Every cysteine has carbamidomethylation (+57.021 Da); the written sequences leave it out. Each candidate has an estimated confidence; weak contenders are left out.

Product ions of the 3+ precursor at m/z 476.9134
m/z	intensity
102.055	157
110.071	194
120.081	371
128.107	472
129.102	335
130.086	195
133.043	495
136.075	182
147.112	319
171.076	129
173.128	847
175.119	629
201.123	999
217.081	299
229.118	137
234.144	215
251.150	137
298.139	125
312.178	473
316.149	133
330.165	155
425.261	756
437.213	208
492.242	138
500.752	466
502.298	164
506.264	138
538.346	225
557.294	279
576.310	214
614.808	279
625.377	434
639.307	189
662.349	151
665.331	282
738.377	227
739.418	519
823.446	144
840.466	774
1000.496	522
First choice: VTDLCTNSILHR (high, 99%)
Mods: only the fixed ones; Molecular formula: C59H101N19O20S; Error: -0.5 ppm; Share of listed intensity explained: 72%; Protein match: Mannosylglycerate hydrolase MGH1-like glycoside hydrolase domain-containing protein (AXG93_203s1060, A0A176VKA5); Organism: Marchantia polymorpha
Explained peaks:
175.119 → y_1
312.178 → y_2
425.261 → y_3
538.346 → y_4
625.377 → y_5
739.418 → y_6
840.466 → y_7
1000.496 → y_8
500.752 → y_8 2+
557.294 → y_9 2+
614.808 → y_10 2+
665.331 → y_11 2+
201.123 → b_2
316.149 → b_3
823.446 → y_7-NH3
492.242 → y_8-NH3 2+
298.139 → b_3-H2O
173.128 → a_2
217.081 → internal TD
229.118 → internal DL
251.150 → internal LH
330.165 → internal TDL
110.071 → imm H
133.043 → imm C(cam)

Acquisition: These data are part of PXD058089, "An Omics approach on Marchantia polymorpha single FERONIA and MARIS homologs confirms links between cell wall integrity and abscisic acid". In terms of species, the sample is from Marchantia polymorpha. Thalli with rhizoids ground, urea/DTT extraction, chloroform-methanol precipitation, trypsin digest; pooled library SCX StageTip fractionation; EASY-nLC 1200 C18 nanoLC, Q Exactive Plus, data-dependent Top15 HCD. The sample: run type: fraction series; material: thallus with rhizoids; pooled conditions: Tak-1, Tak-2, Mpfer-1, Mpmri-1; extract: strong cation exchange fractionation; fraction: SCX fraction 8. The protease used was trypsin. Instrument: Q Exactive Plus, HCD.